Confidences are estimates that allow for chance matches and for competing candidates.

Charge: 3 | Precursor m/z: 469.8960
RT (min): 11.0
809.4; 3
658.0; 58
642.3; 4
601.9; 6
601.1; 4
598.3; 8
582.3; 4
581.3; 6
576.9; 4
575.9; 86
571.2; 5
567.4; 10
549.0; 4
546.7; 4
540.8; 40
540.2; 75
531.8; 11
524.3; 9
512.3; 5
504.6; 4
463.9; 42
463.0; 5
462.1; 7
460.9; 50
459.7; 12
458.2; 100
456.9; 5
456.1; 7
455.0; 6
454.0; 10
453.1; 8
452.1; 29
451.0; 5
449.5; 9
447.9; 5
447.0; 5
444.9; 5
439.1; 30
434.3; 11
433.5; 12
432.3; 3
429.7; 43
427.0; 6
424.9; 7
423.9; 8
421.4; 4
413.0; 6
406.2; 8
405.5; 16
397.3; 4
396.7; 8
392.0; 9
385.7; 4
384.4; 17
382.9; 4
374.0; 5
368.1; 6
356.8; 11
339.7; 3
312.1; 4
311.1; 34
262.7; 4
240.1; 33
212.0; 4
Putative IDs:
* EQAGRGPNQSHGIG (99%)
Modified residues: none; Calculated monoisotopic mass: 1406.6651 Da; Error: +0.8 ppm; Share of listed intensity explained: 51%; Bonds covered: 6 of 13; Peptide ends: one end was not made by the enzyme; Residues whose order the peaks leave open: E1-Q2, G4-R5, Q9-G14
Interpreted peaks: [(598.3, "y6"), (356.8, "y7 2+"), (809.4, "y8"), (433.5, "y9 2+"), (540.2, "y11 2+"), (575.9, "y12 2+"), (384.4, "y12 3+"), (452.1, "y5-H2O"), (240.1, "b2-H2O"), (311.1, "b3-H2O"), (524.3, "b5-H2O"), (460.9, "b9-H2O 2+"), (658.0, "b13-H2O 2+"), (405.5, "y8 2+ or b8 2+"), (463.9, "precursor-H2O 3+"), (453.1, "y5-H2O M+1")]

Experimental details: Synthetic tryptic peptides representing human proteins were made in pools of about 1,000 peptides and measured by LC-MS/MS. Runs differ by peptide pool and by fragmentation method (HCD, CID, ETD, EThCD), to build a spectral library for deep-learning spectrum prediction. Sample details: run type: standard; material: synthetic tryptic peptide pool. Instrument and fragmentation method: Orbitrap Fusion ETD, CID. Low-resolution MS/MS; allow 0.5 m/z on fragment masses. No biological sample was used; the peptides were synthesised.